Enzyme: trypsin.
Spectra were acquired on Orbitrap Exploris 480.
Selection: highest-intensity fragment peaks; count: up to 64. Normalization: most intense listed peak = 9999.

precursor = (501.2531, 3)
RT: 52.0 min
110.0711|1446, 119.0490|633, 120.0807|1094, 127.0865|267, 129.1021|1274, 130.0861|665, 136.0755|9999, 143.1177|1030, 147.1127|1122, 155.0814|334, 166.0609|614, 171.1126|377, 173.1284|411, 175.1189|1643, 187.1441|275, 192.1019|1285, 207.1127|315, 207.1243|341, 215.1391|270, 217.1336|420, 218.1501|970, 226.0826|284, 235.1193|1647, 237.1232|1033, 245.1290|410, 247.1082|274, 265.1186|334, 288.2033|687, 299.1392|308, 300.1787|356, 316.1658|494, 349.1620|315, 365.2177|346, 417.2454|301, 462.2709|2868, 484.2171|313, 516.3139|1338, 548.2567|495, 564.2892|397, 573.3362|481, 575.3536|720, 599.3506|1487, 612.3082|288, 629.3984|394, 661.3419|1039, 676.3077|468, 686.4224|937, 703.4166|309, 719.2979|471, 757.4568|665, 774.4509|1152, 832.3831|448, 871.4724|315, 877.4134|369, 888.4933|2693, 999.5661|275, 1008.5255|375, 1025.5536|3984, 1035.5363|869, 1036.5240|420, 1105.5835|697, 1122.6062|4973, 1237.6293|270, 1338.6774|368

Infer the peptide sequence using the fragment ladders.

Precursor m/z 501.2531 at 3+ works out to 1500.737 Da neutral mass.

y series, C-terminal residue first, counted from water plus a proton (19.018):
y1 147.1127: +128.0949 = K
y2 218.1501: +71.0374 = A
y3 365.2177: +147.0676 = F
y4 462.2709: +97.0532 = P
y5 575.3536: +113.0827 = L/I
y6 703.4166: +128.0630 = Q
y7 774.4509: +71.0343 = A
y8 888.4933: +114.0424 = N
y9 1025.5536: +137.0603 = H
y10 1122.6062: +97.0526 = P
y11 1237.6293: +115.0231 = D
y12 1338.6774: +101.0481 = T
Subtracting the last y ion from MH+: 163.07 = Y

Sequence matched: YTDPHNAQLPFAK (theoretical mass 1500.736 Da). These steps cannot tell L from I.

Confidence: very high, 99%
Explained peaks:
136.0755: Y immonium
1122.6062: y10
1025.5536: y9
462.2709: y4
888.4933: y8
235.1193: int(PH)
110.0711: H immonium
129.1021: y1-H2O
774.4509: y7
147.1127: y1
120.0807: F immonium
661.3419: int(PHNAQL)
237.1232: a2
218.1501: y2
575.3536: y5
1105.5835: y10-NH3
130.0861: y1-NH3
548.2567: int(PHNAQ)
316.1658: int(PFA)
217.1336: int(PF-CO)
245.1290: int(PF)
1008.5255: y9-NH3
1338.6774: y12
365.2177: y3
207.1243: int(PH-CO)
265.1186: b2
871.4724: y8-NH3
349.1620: int(PHN)
703.4166: y6
247.1082: b2-H2O
1237.6293: y11